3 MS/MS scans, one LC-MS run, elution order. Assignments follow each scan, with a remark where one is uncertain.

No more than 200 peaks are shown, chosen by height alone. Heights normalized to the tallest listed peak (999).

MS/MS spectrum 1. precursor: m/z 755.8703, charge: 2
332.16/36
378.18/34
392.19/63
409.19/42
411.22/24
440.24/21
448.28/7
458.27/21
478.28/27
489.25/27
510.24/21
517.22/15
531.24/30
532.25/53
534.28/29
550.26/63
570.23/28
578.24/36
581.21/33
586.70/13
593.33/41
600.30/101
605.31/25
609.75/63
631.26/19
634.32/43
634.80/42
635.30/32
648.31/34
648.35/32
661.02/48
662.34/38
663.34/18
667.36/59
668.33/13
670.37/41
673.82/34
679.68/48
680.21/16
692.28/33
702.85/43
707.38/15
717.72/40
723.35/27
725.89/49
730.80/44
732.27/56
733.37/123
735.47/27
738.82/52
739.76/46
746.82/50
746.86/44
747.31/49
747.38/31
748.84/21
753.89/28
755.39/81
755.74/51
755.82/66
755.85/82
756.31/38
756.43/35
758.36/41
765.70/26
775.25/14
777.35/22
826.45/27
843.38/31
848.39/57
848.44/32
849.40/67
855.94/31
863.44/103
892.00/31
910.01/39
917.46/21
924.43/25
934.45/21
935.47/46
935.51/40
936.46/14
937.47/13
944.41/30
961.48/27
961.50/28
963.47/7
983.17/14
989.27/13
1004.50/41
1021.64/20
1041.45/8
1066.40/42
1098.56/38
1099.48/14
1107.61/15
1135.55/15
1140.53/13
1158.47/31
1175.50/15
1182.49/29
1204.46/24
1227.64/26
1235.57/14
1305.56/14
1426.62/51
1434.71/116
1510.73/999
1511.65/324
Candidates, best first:
1. (pyro)-QLSTHLAEAAQC(cam)AK (0.90)
PTMs: cyclisation to pyroglutamate on the N-terminus and carbamidomethylation on C12
Fragment assignments: 378.18 (y3); 532.25 (b5-18); 550.26 (b5); 600.30 (y11^2+); 634.80 (y12-18^2+); 635.30 (y12-18^2+ M+1); 648.31 (y6); 663.34 (b6); 673.82 (b13-18^2+); 746.86 (precursor-18^2+); 777.35 (y7); 848.39 (y8); 961.48 (y9); 1510.73 (precursor)

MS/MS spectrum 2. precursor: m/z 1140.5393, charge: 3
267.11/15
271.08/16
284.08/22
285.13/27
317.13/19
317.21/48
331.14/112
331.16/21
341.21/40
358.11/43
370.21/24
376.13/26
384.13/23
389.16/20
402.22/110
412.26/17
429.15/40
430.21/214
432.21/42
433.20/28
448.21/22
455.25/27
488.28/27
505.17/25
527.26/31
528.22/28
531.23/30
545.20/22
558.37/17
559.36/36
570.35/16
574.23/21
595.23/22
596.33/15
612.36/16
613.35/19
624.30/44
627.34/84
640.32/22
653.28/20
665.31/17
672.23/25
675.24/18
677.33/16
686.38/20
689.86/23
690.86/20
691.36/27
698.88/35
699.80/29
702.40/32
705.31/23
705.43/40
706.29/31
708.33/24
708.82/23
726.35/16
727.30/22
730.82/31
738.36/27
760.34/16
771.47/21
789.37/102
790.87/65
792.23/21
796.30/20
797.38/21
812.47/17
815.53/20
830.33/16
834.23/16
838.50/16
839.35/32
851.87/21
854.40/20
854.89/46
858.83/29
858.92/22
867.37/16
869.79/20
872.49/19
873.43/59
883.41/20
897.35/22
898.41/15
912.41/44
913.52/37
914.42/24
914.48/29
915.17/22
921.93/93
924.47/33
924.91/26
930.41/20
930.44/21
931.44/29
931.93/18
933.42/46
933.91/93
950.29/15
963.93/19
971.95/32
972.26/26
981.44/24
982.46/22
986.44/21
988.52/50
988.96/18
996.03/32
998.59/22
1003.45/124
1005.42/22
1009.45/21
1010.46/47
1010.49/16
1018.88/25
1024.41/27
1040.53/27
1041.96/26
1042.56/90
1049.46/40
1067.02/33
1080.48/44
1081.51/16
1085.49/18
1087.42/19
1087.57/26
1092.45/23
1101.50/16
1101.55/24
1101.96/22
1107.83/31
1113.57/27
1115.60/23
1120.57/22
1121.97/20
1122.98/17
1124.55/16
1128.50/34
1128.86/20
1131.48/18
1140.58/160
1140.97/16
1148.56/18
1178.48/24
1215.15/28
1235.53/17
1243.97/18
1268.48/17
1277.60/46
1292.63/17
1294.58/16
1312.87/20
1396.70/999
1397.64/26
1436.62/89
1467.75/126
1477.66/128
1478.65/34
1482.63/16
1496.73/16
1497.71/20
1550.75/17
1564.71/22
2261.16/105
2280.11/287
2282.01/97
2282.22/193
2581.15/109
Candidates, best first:
1. C(cam)GLVPVM(ox)VEQYDAVQC(cam)SAPGEASSYFAVAVAK (0.90)
PTMs: carbamidomethylation on C1, oxidation on M7 and carbamidomethylation on C16
Fragment assignments: 317.21 (y3); 331.14 (b3); 376.13 (internal QC(cam)S); 402.22 (a4); 430.21 (b4); 527.26 (b5); 558.37 (y6); 689.86 (y14-18^2+); 705.43 (y7); 921.93 (y18^2+); 1042.56 (y10); 1396.70 (y14); 1397.64 (y26^2+); 1467.75 (y15)

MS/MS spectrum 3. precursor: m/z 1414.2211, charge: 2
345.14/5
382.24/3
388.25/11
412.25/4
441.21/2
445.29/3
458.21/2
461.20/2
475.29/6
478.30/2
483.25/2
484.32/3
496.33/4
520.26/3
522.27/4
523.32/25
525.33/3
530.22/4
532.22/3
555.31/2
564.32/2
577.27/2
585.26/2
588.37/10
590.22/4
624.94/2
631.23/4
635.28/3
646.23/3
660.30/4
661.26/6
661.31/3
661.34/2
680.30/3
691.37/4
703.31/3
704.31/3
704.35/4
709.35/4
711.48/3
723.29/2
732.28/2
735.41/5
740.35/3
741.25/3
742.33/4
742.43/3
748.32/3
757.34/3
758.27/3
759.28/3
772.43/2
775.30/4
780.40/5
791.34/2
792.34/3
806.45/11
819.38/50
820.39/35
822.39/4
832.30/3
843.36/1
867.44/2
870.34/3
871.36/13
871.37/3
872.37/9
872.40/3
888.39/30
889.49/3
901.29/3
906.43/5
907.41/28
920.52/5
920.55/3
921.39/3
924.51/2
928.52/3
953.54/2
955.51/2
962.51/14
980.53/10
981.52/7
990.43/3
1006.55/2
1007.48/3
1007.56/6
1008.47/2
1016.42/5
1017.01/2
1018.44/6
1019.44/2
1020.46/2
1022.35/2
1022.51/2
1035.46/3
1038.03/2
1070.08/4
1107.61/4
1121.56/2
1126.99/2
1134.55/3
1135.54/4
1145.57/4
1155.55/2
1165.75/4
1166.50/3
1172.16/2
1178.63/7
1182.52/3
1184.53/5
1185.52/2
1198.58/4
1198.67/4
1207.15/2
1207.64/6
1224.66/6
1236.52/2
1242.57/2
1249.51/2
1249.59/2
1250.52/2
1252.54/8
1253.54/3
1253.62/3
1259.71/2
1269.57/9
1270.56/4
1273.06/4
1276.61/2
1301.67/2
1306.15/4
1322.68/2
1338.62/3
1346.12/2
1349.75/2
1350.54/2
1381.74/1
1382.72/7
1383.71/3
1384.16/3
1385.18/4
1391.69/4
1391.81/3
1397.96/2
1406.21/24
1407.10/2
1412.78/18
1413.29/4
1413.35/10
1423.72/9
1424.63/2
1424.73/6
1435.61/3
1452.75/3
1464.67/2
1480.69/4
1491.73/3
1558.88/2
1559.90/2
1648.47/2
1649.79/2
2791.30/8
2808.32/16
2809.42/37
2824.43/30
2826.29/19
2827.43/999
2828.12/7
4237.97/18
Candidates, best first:
1. ANTENMNIFFSPLGIATSLAM(ox)LSLGAK (0.60)
Fragment assignments: 388.25 (y4); 475.29 (y5); 530.22 (b5); 588.37 (y6); 661.26 (b6); 735.41 (y7); 758.27 (b7-17); 775.30 (b7); 806.45 (y8); 871.36 (b8-17); 872.37 (b8-17 M+1); 888.39 (b8); 1006.55 (y10); 1018.44 (b9-17); 1019.44 (b9-17 M+1); 1035.46 (b9); 1107.61 (y11); 1178.63 (y12); 1182.52 (b10); 1252.54 (b11-17); 1253.54 (b11-17 M+1); 1269.57 (b11); 1270.56 (b11 M+1); 1558.88 (y16); 1649.79 (b15); 2827.43 (precursor)

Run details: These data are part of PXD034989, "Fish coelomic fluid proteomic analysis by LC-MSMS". The protease here was trypsin. The mass spectrometer used for acquisition was timsTOF Pro.